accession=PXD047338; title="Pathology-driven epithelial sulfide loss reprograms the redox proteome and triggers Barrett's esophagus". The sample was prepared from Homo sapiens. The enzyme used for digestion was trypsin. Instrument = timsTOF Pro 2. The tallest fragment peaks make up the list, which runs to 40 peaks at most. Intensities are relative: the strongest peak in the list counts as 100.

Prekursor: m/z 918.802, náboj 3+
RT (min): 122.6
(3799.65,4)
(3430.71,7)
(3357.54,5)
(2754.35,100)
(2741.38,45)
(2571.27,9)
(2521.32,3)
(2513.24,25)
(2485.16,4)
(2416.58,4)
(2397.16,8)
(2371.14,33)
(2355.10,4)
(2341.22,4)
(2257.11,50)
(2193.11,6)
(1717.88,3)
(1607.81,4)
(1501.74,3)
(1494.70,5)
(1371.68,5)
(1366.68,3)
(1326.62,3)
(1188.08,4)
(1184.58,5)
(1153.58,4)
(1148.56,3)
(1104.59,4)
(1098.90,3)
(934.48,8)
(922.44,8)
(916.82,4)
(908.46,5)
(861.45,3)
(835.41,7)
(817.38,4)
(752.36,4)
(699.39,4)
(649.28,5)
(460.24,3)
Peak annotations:
  460.24 y(4)
  649.28 b(6)
  752.36 b(13)²⁺
  817.38 b(14)-NH3²⁺
  835.41 y(7)
  934.48 y(8)
  1104.59 y(10)
  1371.68 b(12)-NH3
  1494.70 y(13)
  1607.81 y(14)
  2193.11 y(19)
  2397.16 y(21)
  2754.35 p
Ranking:
1. IEDGFSLKEQLQDM[Oxidation]GLVDLFSPEK | 0.90
Mods: oxidation on M14; Molecular formula: C122H192N28O42S; Calculated mass: 2753.3470 Da; Backbone bonds with an ion: 10 of 23; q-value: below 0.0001; Taxon: Homo sapiens